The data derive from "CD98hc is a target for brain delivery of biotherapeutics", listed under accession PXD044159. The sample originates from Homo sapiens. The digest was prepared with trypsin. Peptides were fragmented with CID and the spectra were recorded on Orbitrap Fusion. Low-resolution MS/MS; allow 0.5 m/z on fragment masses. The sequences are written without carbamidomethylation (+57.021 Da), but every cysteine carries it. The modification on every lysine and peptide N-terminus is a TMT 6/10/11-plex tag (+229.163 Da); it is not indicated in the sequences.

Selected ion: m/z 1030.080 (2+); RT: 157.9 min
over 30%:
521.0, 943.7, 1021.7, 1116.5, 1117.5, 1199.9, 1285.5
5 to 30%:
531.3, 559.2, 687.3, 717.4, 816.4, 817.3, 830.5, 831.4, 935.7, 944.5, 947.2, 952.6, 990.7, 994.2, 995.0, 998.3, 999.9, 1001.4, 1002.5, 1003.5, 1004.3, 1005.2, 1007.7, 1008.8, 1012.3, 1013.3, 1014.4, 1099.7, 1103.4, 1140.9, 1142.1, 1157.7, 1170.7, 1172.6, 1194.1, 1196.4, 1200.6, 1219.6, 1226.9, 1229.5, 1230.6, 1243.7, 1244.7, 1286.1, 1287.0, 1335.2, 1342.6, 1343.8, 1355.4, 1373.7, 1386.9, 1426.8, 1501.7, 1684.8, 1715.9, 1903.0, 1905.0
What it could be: {"DTLQEANDILNNLK": "99%"}
Elemental formula: C83[13C]8H153N21[15N]2O30 | Calculated monoisotopic mass: 2058.1363 Da | Share of listed intensity explained: 30% | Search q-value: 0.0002 | Measured neutral mass: 2058.145 Da | Order taken from the database: D1-L3, N11-K14
Marked peaks: 521.0 y7-H2O++, 531.3 a3, 559.2 b3, 687.3 b4, 717.4 y4, 816.4 b5, 817.3 b5 iso1, 830.5 y5, 943.7 y6, 1001.4 b7, 1116.5 b8, 1172.6 y8, 1229.5 b9, 1230.6 b9 iso1, 1243.7 y9, 1244.7 y9 iso1, 1342.6 b10